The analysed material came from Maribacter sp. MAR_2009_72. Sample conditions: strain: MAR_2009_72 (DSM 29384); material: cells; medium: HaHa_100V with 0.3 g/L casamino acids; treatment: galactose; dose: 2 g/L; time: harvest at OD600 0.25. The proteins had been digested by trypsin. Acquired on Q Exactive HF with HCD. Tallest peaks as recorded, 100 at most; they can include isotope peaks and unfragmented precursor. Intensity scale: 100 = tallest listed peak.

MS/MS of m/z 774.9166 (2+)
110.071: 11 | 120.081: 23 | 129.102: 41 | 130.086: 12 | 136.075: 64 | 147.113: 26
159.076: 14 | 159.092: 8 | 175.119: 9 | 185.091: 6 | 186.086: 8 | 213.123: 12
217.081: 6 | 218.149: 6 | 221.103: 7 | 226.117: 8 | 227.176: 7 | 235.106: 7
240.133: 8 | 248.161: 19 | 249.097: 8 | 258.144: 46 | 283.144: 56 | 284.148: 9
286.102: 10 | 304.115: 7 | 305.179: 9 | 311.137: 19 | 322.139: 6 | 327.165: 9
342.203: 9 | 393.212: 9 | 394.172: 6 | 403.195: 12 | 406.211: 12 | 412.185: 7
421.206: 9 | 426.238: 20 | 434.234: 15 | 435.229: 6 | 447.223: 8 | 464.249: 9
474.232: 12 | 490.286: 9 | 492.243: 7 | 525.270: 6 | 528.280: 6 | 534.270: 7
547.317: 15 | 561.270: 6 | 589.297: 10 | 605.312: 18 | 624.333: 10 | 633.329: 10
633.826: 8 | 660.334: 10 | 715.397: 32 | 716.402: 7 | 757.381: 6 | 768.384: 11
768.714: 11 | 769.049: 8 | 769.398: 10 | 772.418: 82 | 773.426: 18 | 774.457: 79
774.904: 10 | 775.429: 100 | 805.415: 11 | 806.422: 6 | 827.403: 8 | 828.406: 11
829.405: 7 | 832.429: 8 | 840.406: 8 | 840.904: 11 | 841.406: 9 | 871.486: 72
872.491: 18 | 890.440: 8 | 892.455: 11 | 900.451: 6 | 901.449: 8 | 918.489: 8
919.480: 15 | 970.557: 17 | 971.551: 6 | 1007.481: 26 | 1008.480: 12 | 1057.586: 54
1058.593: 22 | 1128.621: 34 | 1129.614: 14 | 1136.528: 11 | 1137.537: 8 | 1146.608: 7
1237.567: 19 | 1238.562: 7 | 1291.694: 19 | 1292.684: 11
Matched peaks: 147.11 [y1]; 248.16 [y2]; 490.29 [y4]; 715.40 [y6]; 772.42 [y7]; 871.49 [y8]; 970.56 [y9]; 1057.59 [y10]; 1128.62 [y11]; 1291.69 [y12]; 159.08 [b2]; 258.14 [b3]; 421.21 [b4]; 492.24 [b5]; 129.10 [y1-H2O]; 130.09 [y1-NH3]; 240.13 [b3-H2O]; 403.20 [b4-H2O]; 474.23 [b5-H2O]; 561.27 [b6-H2O]; 660.33 [b7-H2O]; 393.21 [a4]; 464.25 [a5]; 226.12 [internal-PQ]; 235.11 [internal-YA]; 322.14 [internal-YAS]; 136.08 [immonium Y]; 716.40 [y6 13C]; 773.43 [y7 13C]; 872.49 [y8 13C]; 1058.59 [y10 13C]
Likeliest peptide: TGVYASVVGPQLETK - 99%
Molecular formula: C69H113N17O23; Theoretical neutral mass: 1547.8195 Da; Precursor error: -0.6 ppm; Backbone bonds with an ion: 11 of 14; Order not shown by the fragments: T1-G2, P10-Q11, L12-E13